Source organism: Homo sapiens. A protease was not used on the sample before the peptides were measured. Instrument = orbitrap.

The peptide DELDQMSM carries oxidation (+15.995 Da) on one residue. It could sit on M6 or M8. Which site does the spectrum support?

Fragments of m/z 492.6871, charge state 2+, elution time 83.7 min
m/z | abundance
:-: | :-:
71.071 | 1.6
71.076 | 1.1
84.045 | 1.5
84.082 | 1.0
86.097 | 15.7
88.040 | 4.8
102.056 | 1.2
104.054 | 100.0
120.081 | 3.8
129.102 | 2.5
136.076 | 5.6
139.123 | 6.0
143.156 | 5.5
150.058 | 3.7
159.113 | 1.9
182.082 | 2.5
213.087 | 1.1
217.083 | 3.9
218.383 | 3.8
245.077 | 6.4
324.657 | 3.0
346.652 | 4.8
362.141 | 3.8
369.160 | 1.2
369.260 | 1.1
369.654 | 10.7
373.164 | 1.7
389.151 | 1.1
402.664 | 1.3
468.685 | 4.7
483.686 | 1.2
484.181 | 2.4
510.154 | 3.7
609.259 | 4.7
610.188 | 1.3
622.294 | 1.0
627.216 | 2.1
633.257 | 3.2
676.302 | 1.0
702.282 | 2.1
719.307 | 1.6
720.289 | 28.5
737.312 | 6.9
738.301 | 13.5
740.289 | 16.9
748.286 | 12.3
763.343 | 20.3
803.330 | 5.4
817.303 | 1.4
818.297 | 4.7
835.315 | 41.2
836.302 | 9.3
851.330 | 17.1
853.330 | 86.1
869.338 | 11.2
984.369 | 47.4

What is seen for y_1+ at 150.058, b_6+ at 748.286 and b_7+ at 835.315 fits M6 and does not fit M8. DELDQM[Oxidation]SM, with M6 as the site.

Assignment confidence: confident, 98%
Assigned peaks: [(104.05, "imm. M"), (984.37, "p+"), (835.32, "b_7+"), (720.29, "a_6+"), (851.33, "y_7-H2O+"), (740.29, "y_6+"), (86.10, "imm. L/I"), (748.29, "b_6+"), (869.34, "y_7+"), (245.08, "b_2+"), (88.04, "a_1+"), (217.08, "a_2+"), (150.06, "y_1+"), (627.22, "y_5+"), (84.05, "imm. E-H2O"), (817.30, "b_7-H2O+"), (610.19, "y_5-NH3+"), (483.69, "p-H2O++"), (102.06, "imm. E"), (676.30, "y_6-CH4SO+")]